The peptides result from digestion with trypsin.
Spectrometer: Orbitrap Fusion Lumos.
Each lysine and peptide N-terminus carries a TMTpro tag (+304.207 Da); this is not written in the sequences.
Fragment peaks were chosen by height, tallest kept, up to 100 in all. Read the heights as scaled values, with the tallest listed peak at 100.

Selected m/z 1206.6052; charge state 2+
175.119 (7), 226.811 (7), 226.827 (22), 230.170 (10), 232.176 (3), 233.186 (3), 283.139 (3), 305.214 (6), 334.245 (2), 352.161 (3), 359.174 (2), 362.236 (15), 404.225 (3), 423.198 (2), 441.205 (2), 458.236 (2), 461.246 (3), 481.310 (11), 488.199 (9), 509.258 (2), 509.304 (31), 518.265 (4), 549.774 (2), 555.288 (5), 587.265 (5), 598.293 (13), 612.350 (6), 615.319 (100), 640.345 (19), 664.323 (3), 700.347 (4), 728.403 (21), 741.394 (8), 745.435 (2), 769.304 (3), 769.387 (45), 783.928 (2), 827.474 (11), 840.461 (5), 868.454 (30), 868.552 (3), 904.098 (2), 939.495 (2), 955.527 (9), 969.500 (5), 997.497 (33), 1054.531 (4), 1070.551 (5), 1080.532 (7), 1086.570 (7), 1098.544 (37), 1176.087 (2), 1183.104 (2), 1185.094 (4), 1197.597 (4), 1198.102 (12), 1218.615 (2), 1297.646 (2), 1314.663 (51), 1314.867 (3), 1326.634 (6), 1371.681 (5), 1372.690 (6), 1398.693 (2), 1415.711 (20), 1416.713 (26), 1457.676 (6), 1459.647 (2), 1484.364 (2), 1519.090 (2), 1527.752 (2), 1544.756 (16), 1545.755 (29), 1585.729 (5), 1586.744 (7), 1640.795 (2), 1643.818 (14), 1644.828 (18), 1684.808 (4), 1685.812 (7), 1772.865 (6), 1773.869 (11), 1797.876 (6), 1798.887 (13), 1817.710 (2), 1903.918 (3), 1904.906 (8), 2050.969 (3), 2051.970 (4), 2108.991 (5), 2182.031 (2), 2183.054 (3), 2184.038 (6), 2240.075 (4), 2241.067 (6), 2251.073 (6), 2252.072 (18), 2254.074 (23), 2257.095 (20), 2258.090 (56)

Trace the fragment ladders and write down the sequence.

The precursor has m/z 1206.6052 and charge 2+, which gives a neutral mass of 2411.196 Da.

Take water plus a proton (19.018) as the start and read the y series from the C-terminus:
y1 175.119: +156.101 = R
y? 404.225: +229.106 = perhaps Q + T (order unknown)
y? 461.246: +57.021 = G
y? 518.265: +57.019 = G
y? 615.319: +97.054 = P
y? 728.403: +113.084 = L/I
y? 827.474: +99.071 = V
y? 955.527: +128.053 = Q
y? 1086.570: +131.043 = M
y? 1314.663: +228.093 = perhaps D + L/I, or E + V, or M + P, or N + N (order unknown)
y? 1415.711: +101.048 = T
y? 1544.756: +129.045 = E
y? 1643.818: +99.062 = V
y? 1772.865: +129.047 = E
y? 1903.918: +131.053 = M
y? 2050.969: +147.051 = F
What remains between the final y ion and the whole peptide (MH+)? 361.23 = G with the terminal +304.21

Beginning at a proton (1.007), read the b ions from the N-terminus:
b1 362.236: +361.229 = G with the terminal +304.21
b2 509.304: +147.068 = F
b3 640.345: +131.041 = M
b4 769.387: +129.042 = E
b5 868.454: +99.067 = V
b6 997.497: +129.043 = E
b7 1098.544: +101.047 = T
b9 1326.634: +228.090 = perhaps M + P, or N + N (order unknown)
b10 1457.676: +131.042 = M
b11 1585.729: +128.053 = Q
b12 1684.808: +99.079 = V
b13 1797.876: +113.068 = L/I

From these steps alone: GFMEVET[gap 228.090]MQVLPGG[gap 229.106]R. Each L may be isoleucine.

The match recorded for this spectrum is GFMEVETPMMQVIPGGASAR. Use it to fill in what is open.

- PM: calculated 228.093, observed 228.090
- ASA: calculated 229.106, observed 229.106
Total: 2411.197 Da calculated, 2411.196 Da from the precursor.

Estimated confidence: 0.99
Marked peaks:
m/z 175.119: y1
m/z 283.139: int PGGA
m/z 305.214: whole tag
m/z 359.174: int MQV
m/z 362.236: b1
m/z 404.225: y4
m/z 441.205: int PGGASA
m/z 461.246: y5
m/z 481.310: a2
m/z 488.199: int PMMQ
m/z 509.304: b2
m/z 518.265: y6
m/z 587.265: int PMMQV
m/z 598.293: y7-NH3
m/z 612.350: a3
m/z 615.319: y7
m/z 640.345: b3
m/z 700.347: int PMMQVI
m/z 728.403: y8
m/z 741.394: a4
m/z 769.387: b4
m/z 827.474: y9
m/z 840.461: a5
m/z 868.454: b5
m/z 955.527: y10
m/z 969.500: a6
m/z 997.497: b6
m/z 1070.551: a7
m/z 1080.532: b7-H2O
m/z 1086.570: y11
m/z 1098.544: b7
m/z 1197.597: prec-H2O^2+
m/z 1297.646: y13-NH3
m/z 1314.663: y13
m/z 1326.634: b9
m/z 1398.693: y14-NH3
m/z 1415.711: y14
m/z 1416.713: y14 13C
m/z 1457.676: b10
m/z 1544.756: y15
m/z 1545.755: y15 13C
m/z 1585.729: b11
m/z 1586.744: b11 13C
m/z 1643.818: y16
m/z 1644.828: y16 13C
m/z 1684.808: b12
m/z 1685.812: b12 13C
m/z 1772.865: y17
m/z 1773.869: y17 13C
m/z 1797.876: b13
m/z 1903.918: y18
m/z 2050.969: y19
m/z 2051.970: y19 13C